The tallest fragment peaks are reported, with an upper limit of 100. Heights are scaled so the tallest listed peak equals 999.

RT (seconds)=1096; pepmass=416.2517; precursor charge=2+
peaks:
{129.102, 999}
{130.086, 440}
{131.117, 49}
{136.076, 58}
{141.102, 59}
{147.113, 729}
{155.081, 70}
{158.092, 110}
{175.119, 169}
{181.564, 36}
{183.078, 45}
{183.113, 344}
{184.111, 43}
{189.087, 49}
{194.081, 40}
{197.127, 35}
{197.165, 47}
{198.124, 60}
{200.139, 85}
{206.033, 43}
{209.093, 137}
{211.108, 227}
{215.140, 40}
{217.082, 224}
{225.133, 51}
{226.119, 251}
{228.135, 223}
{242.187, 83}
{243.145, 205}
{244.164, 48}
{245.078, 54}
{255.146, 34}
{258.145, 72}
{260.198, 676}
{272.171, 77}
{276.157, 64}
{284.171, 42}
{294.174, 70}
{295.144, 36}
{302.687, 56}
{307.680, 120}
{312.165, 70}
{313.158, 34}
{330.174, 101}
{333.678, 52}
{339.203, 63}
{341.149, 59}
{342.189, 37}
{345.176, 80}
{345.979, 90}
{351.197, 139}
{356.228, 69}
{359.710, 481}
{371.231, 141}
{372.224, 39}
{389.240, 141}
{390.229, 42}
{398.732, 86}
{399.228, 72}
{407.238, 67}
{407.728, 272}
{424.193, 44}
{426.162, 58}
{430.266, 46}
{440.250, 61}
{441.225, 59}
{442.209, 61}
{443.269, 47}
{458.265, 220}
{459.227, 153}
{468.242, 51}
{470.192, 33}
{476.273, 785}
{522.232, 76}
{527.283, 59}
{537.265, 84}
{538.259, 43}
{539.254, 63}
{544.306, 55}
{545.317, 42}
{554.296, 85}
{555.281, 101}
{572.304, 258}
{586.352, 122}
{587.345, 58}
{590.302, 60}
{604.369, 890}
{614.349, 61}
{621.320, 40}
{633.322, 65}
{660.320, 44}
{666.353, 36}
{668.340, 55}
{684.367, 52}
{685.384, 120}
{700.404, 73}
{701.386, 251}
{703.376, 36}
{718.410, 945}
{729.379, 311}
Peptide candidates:
  LNKSELK (high, 99%)
PTMs: none
Formula: C36H66N10O12
Theoretical neutral mass: 830.4862 Da
Share of listed intensity explained: 65%
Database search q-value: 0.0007
Taxon: Homo sapiens
Precursor neutral mass: 830.489 Da
Annotation: 129.102 y1-H2O, 130.086 y1-NH3, 147.113 y1, 189.087 SE-CO internal, 200.139 a2, 211.108 b2-NH3, 217.082 SE internal, 228.135 b2, 242.187 y2-H2O, 243.145 NK internal, 260.198 y2, 294.174 y5-NH3++, 302.687 y5++, 339.203 b3-NH3, 345.176 KSE internal, 351.197 y6-NH3++, 356.228 b3, 359.710 y6++, 371.231 y3-H2O, 389.240 y3, 458.265 y4-H2O, 476.273 y4, 544.306 a5, 554.296 b5-H2O, 555.281 b5-NH3, 572.304 b5, 586.352 y5-H2O, 587.345 y5-NH3, 604.369 y5, 685.384 b6, 700.404 y6-H2O, 701.386 y6-NH3, 718.410 y6

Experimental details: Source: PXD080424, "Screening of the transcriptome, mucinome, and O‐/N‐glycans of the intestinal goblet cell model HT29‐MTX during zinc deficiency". This sample is of Homo sapiens origin. The protein sample was treated with trypsin for digestion. Which instrument and fragmentation? Orbitrap Eclipse and HCD.